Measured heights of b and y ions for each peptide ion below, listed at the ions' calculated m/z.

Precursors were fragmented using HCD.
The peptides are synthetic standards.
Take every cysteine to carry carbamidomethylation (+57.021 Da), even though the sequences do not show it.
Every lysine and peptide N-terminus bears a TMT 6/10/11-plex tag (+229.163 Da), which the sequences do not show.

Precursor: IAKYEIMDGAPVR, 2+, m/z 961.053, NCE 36
175.12|150 = y1
274.19|10 = y2
343.25|210 = b1
371.24|70 = y3
414.29|90 = b2
442.28|20 = y4
499.30|1000 = y5
588.87|20 = b6 2+
614.33|30 = y6
654.39|30 = b7 2+
711.91|90 = b8 2+
740.42|100 = b9 2+
745.37|30 = y7
754.41|40 = y11 2+
771.55|80 = b3
775.94|100 = b10 2+
789.93|70 = y12 2+
858.45|60 = y8
874.00|30 = b12 2+
934.61|30 = b4
987.49|30 = y9
1063.66|90 = b5
1150.56|40 = y10
1176.74|30 = b6
1307.78|10 = b7
1422.81|120 = b8
1479.83|10 = b9
1550.87|20 = b10
1578.85|30 = y12

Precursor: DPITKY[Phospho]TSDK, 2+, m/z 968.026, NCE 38
345.20|950 = b1
376.28|800 = y1
442.25|60 = b2
491.30|80 = y2
555.33|150 = b3
578.33|100 = y3
640.34|40 = y6 2+
656.38|50 = b4
679.38|100 = y4
690.86|110 = y7 2+
780.39|80 = b9 2+
795.93|1000 = y9 2+
922.41|80 = y5
1256.67|20 = b6
1279.67|30 = y6
1357.72|20 = b7
1380.72|70 = y7
1559.78|90 = b9
1590.85|140 = y9

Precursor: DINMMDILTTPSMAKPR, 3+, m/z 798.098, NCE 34
175.12|20 = y1
272.17|100 = y2
315.22|10 = y3 2+
345.20|140 = b1
350.74|20 = y4 2+
416.26|20 = y5 2+
458.28|100 = b2
508.30|600 = y7 2+
558.82|190 = y8 2+
572.32|220 = b3
609.35|230 = y9 2+
629.43|20 = y3
665.89|140 = y10 2+
700.47|60 = y4
703.36|340 = b4
722.43|210 = y11 2+
779.94|30 = y12 2+
831.51|30 = y5
834.41|120 = b5
845.47|40 = y13 2+
910.99|20 = y14 2+
918.54|70 = y6
949.43|1000 = b6
968.01|20 = y15 2+
1015.59|840 = y7
1024.55|30 = y16 2+
1061.06|20 = b15 2+
1062.52|350 = b7
1109.59|20 = b16 2+
1116.64|200 = y8
1175.60|120 = b8
1217.69|320 = y9
1276.65|50 = b9
1330.77|110 = y10
1377.70|20 = b10
1558.88|20 = y12

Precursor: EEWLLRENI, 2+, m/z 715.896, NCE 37
246.14|125 = y2
359.21|438 = b1
488.26|625 = b2
528.81|500 = b6 2+
531.29|125 = y4
593.33|188 = b7 2+
644.37|188 = y5
650.35|500 = b8 2+
674.33|750 = b3
757.46|125 = y6
787.42|1000 = b4
900.50|375 = b5
943.54|312 = y7
1072.58|375 = y8

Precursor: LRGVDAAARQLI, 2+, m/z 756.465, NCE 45
132.10|174 = y1
245.19|163 = y2
343.25|520 = b1
421.26|255 = b6 2+
456.78|316 = b7 2+
492.30|214 = b8 2+
499.36|224 = b2
570.35|551 = b9 2+
742.46|990 = y7
770.47|1000 = b5
841.51|214 = b6
912.55|245 = b7
983.58|214 = b8
1013.57|153 = y10

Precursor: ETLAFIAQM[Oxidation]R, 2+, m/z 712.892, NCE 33
175.12|730 = y1
322.15|40 = y2
359.21|960 = b1
450.21|20 = y3
460.26|490 = b2
521.25|70 = y4
573.34|460 = b3
634.33|50 = y5
644.38|910 = b4
781.40|50 = y6
791.45|1000 = b5
852.44|80 = y7
904.53|550 = b6
965.52|30 = y8
975.57|390 = b7
1066.57|60 = y9
1103.63|130 = b8